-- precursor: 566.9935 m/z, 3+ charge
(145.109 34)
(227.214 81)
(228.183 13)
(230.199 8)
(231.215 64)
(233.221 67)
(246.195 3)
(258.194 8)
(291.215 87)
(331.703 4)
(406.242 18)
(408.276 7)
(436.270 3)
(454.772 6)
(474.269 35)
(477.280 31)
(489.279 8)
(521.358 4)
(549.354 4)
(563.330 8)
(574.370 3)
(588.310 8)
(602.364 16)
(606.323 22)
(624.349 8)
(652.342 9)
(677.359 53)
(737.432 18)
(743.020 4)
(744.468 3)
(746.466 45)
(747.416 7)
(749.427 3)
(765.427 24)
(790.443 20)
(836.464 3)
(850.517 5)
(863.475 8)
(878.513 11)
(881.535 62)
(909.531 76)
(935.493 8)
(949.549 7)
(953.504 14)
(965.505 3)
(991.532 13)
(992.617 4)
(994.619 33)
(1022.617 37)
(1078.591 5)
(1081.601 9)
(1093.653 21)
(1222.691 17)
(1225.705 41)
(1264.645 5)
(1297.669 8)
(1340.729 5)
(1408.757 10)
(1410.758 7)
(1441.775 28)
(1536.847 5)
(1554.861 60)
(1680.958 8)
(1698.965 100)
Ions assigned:
291.215  y1 +K[+144.1021]
406.242  y2 +D
477.280  y3 +A
606.323  y4 +E
677.359  y5 +A
790.443  y6 +I
953.504  y7 +Y
1225.705  y8 +K[+144.1021]
1340.729  y9 +D
1441.775  y10 +T
258.194  b1 +[+144.1021]-L
474.269  b3 +TD
746.466  b4 +K[+144.1021]
909.531  b5 +Y
1022.617  b6 +I
1093.653  b7 +A
1222.691  b8 +E
1408.757  b10 +AD
588.310  y4-H2O
935.493  y7-H2O
230.199  a1
881.535  a5
994.619  a6
1698.965  precursor
408.276  internal K[+144.1021]Y-CO
436.270  internal K[+144.1021]Y
489.279  internal TDK[+144.1021]
549.354  internal K[+144.1021]YI
652.342  internal TDK[+144.1021]Y
145.109  intact tag
Proposed sequence: [+144.1021]-LTDK[+144.1021]YIAEADK[+144.1021]
Match confidence: near certain, 99%
Chemical formula: C68[13C]9H127N16[15N]3O23
Precursor error: +1.3 ppm
Intensity explained: 63%
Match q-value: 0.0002
Protein match: Ribosome-recycling factor (frr, Q5F5X3)
Protein positions: 163-173
Precursor neutral mass: 1697.959 Da

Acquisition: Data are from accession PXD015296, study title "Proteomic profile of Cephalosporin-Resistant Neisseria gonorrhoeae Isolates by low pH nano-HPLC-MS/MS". Organism(s): Neisseria gonorrhoeae. The study compares the whole-cell proteomes of three extended-spectrum cephalosporin-resistant Neisseria gonorrhoeae clinical isolates with the susceptible reference strain ATCC 49226 to explore resistance mechanisms. All four strains were labelled with iTRAQ 4plex, mixed, and fractionated by high-pH reversed-phase chromatography before low-pH nano-LC-MS/MS. Conditions of this sample: material: cells; medium: GC agar; time: 20 h growth; extract: whole-cell lysate, tryptic peptides; itraq channels: reference strain ATCC 49226 (114) and three cephalosporin-resistant clinical isolates (115, 116, 117). Enzyme: trypsin. The experiment used Q Exactive as its mass spectrometer.